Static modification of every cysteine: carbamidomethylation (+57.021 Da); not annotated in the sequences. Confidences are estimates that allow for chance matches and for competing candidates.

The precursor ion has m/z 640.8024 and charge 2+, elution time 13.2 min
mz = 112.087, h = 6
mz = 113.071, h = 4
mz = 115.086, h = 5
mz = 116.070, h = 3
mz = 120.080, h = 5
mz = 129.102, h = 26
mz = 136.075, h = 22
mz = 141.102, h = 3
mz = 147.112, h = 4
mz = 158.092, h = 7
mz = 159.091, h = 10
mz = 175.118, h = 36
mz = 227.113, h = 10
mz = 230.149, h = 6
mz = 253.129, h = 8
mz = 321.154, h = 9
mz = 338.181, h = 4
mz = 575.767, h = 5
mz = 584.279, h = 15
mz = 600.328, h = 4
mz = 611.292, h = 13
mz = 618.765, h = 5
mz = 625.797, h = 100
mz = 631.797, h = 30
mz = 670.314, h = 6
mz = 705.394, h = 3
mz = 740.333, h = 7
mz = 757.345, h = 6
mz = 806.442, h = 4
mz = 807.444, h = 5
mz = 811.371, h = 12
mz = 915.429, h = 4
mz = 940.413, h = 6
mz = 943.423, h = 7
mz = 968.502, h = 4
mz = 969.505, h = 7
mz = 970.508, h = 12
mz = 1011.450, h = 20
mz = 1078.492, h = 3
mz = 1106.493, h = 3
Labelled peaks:
ion	m/z
y1	175.118
precursor-H2O++	631.797
Imm-Y	136.075
y8	1011.450
y9++	584.279
y4	611.292
y6	811.371
Imm-W	159.091
y2-NH3	321.154
b2-NH3	253.129
y1-NH3	158.092
b8	943.423
y5	740.333
y7	940.413
Imm-R-NH3	112.087
b6	670.314
b7	757.345
y9-NH3++	575.767
a8	915.429
y2	338.181
a9	1078.492
b9	1106.493
Shortlist:
1. [Delta:H(2)C(2)]-SRAEAESWYR (strong, 85%)
Mass error: -3.4 ppm

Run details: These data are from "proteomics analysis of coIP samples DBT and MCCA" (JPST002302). Species sampled: Mus musculus. Sample conditions: genotype: wild type; treatment: anti-MCCA antibody pull-down. Protease: trypsin. The instrument in this experiment was Q Exactive; ions were fragmented by HCD.